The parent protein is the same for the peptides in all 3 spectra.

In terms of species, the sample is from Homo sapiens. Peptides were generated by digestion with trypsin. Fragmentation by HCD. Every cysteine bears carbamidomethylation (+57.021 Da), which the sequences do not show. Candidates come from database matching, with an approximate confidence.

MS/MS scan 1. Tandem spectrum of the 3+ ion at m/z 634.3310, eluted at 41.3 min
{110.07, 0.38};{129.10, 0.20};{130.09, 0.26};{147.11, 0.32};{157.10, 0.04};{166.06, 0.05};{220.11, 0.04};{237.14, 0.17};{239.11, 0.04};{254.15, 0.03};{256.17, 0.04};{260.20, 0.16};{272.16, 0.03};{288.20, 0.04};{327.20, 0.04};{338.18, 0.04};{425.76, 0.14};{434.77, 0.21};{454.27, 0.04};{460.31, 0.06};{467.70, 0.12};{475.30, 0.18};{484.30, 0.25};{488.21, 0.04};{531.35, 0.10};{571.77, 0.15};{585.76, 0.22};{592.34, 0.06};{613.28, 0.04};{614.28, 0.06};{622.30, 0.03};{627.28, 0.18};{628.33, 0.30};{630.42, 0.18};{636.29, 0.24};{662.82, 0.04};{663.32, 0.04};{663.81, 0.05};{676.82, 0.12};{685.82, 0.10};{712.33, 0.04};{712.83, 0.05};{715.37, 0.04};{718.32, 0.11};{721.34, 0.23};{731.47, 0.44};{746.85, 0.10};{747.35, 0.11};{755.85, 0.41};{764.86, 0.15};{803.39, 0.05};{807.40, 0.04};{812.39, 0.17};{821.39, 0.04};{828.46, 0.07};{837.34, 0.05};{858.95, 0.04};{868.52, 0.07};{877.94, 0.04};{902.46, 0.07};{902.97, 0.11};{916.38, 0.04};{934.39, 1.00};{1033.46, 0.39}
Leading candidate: PSFDRDTDVHTVASLLK [99%]
Assignments: 934.39 is b8, 731.47 is y7, 755.85 is b14-H2O(2+), 1033.46 is b9, 110.07 is imm(H), 147.11 is y1, 628.33 is parent-H2O(3+), 130.09 is y1-NH3, 484.30 is y9(2+), 636.29 is b11(2+), 721.34 is b13(2+), 585.76 is b10(2+), 434.77 is y8(2+), 129.10 is y1-H2O, 627.28 is b11-H2O(2+), 475.30 is y9-H2O(2+), 630.42 is y6, 237.14 is int VH, 812.39 is b15-H2O(2+), 260.20 is y2, 764.86 is b14(2+), 425.76 is y8-H2O(2+), 676.82 is b12-H2O(2+), 467.70 is b8(2+), 902.97 is y16(2+) iso1, 718.32 is b6, 685.82 is b12(2+), 531.35 is y5, 868.52 is y8, 902.46 is y16(2+), 592.34 is y11(2+), 460.31 is y4, 712.83 is b13-NH3(2+), 338.18 is int VHT, 712.33 is b13-H2O(2+), 488.21 is int DRDT, 157.10 is a2, 916.38 is b8-H2O, 821.39 is b15(2+), 858.95 is y15(2+), 877.94 is b16(2+), 239.11 is int HT, 254.15 is int TVA-H2O, 272.16 is int TVA

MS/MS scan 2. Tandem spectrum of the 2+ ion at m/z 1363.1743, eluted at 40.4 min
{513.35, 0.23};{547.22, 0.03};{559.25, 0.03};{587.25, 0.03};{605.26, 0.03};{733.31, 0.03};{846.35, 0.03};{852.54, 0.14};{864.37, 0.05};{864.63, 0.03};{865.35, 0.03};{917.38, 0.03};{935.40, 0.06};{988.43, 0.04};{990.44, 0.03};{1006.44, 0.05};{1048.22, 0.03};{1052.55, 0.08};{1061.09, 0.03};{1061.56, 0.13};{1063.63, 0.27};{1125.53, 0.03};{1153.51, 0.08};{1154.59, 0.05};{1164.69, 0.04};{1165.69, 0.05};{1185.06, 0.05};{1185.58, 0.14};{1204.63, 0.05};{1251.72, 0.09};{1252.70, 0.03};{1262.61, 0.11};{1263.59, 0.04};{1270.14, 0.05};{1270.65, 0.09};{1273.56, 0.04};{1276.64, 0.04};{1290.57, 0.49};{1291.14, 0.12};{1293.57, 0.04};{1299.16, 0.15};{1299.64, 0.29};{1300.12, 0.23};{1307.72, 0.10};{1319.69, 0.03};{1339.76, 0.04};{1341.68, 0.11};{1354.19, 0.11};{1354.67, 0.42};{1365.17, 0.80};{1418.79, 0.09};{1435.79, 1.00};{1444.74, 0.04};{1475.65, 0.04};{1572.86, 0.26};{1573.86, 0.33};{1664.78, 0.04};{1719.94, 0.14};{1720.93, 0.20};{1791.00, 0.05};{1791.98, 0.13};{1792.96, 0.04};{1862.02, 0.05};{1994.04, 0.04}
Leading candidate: SVMTGEQMAAFHPSSTPNPLERPIK [99%]
Assignments: 1435.79 is y13, 1290.57 is b12, 1354.67 is parent-NH3(2+), 1573.86 is y14 iso1, 1063.63 is y9, 1572.86 is y14, 513.35 is y4, 1720.93 is y15 iso1, 1719.94 is y15, 852.54 is y7, 1354.19 is parent-H2O(2+), 1270.65 is y23(2+) iso1, 1251.72 is y11, 1418.79 is y13-NH3, 1153.51 is b11, 1052.55 is y19-NH3(2+), 935.40 is b9, 1165.69 is y10 iso1, 1270.14 is y23(2+), 1862.02 is y17, 1006.44 is b10, 1204.63 is y22(2+), 1185.06 is b22(2+), 864.37 is b8, 1791.00 is y16, 1164.69 is y10, 988.43 is b10-H2O, 1273.56 is b12-NH3, 587.25 is b6-H2O, 846.35 is b8-H2O, 733.31 is b7, 917.38 is b9-H2O, 605.26 is b6, 1319.69 is y24(2+)

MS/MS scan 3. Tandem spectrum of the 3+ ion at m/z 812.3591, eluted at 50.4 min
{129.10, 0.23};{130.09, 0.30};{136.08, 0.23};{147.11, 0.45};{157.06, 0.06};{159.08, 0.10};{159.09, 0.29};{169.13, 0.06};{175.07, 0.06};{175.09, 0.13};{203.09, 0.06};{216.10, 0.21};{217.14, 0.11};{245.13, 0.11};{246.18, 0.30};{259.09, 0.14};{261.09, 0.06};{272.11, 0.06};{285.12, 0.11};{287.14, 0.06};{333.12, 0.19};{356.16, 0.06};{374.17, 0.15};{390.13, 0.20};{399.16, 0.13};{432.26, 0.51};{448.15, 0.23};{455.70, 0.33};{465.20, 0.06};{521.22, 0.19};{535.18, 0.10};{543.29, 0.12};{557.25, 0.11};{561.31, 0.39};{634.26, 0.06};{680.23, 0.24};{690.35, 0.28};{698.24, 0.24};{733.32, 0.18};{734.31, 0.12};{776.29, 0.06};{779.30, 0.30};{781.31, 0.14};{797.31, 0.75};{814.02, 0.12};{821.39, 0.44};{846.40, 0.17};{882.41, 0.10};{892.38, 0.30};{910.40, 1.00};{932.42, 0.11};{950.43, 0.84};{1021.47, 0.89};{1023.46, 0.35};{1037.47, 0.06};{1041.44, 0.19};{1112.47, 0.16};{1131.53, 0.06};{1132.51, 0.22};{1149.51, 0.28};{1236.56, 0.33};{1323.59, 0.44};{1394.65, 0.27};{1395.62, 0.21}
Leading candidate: M[Oxidation]GQDSYVLMASSQAEMEEWVK [99%]
Assignments: 910.40 is b8, 1021.47 is y8, 950.43 is y7, 797.31 is b7, 432.26 is y3, 147.11 is y1, 821.39 is y6, 1323.59 is y11, 561.31 is y4, 1236.56 is y10, 130.09 is y1-NH3, 246.18 is y2, 779.30 is b7-H2O, 892.38 is b8-H2O, 159.09 is imm(W), 690.35 is y5, 698.24 is b6, 680.23 is b6-H2O, 136.08 is imm(Y), 129.10 is y1-H2O, 448.15 is b4, 1132.51 is y9-NH3, 216.10 is int SQ, 390.13 is int EME, 333.12 is b3, 1041.44 is b9, 733.32 is b7-CH4SO, 846.40 is b8-CH4SO, 1112.47 is b10, 374.17 is int ASSQ, 259.09 is int EE, 175.09 is int MA-CO, 543.29 is y4-H2O, 217.14 is int LM-CO, 932.42 is y7-H2O, 245.13 is int LM, 159.08 is int AS, 535.18 is b5, 882.41 is a8, 465.20 is int DSYV, 203.09 is int MA, 287.14 is int SQA, 261.09 is int EM, 157.06 is int SS-H2O, 175.07 is int SS

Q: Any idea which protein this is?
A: Rho GTPase-activating protein 25 (ARHGAP25, P42331).

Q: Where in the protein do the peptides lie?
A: SVMTGEQMAAFHPSSTPNPLERPIK (25-49), MGQDSYVLMASSQAEMEEWVK (124-144), PSFDRDTDVHTVASLLK (220-236).

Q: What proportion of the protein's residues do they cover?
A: The protein has 645 residues and they cover 63 of them (10%).